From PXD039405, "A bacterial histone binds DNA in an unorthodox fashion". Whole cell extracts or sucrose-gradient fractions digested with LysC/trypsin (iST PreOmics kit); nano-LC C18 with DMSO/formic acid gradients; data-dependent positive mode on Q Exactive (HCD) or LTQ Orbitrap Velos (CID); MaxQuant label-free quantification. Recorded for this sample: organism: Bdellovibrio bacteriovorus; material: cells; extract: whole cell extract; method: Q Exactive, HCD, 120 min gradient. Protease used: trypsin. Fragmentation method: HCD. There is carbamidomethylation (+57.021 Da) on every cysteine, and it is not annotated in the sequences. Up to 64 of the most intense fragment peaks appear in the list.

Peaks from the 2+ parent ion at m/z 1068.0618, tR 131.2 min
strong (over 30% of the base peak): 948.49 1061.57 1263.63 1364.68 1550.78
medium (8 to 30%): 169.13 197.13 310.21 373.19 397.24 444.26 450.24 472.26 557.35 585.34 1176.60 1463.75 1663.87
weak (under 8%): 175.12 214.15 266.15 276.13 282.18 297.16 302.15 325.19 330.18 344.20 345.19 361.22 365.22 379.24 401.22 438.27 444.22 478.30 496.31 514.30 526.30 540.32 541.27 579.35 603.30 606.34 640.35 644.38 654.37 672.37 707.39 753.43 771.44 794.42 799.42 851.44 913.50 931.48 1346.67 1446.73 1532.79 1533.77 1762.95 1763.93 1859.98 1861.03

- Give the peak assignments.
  [(175.12, "y1 +R"), (450.24, "y4 +AGF"), (606.34, "y6 +GV"), (707.39, "y7 +T"), (794.42, "y8 +S"), (851.44, "y9 +G"), (948.49, "y10 +P"), (1061.57, "y11 +L"), (1176.60, "y12 +D"), (1263.63, "y13 +S"), (1364.68, "y14 +T"), (1463.75, "y15 +V"), (1550.78, "y16 +S"), (1663.87, "y17 +L"), (1762.95, "y18 +V"), (1859.98, "y19 +P"), (276.13, "b3 +AGF"), (373.19, "b4 +P"), (472.26, "b5 +V"), (585.34, "b6 +L"), (672.37, "b7 +S"), (771.44, "b8 +V"), (1346.67, "y14-H2O"), (1446.73, "y15-NH3"), (1532.79, "y16-H2O"), (1533.77, "y16-NH3"), (654.37, "b7-H2O"), (753.43, "b8-H2O"), (345.19, "a4"), (444.26, "a5"), (557.35, "a6"), (644.38, "a7"), (169.13, "int. PV-CO"), (197.13, "int. PV"), (302.15, "int. GFP"), (310.21, "int. PVL"), (344.20, "int. FPV"), (397.24, "int. PVLS"), (401.22, "int. GFPV"), (496.31, "int. PVLSV")]

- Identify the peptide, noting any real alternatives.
  * AGFPVLSVTSDLPGSTGVAGFR | 0.99

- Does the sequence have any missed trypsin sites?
  No missed cleavages.

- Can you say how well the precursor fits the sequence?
  Using the theoretical m/z of 1068.0602, one obtains an error of +1.5 ppm.

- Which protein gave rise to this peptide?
  Transketolase (B9G79_02120, A0A1Z3N4N1, Bdellovibrio bacteriovorus), residues 366 to 387.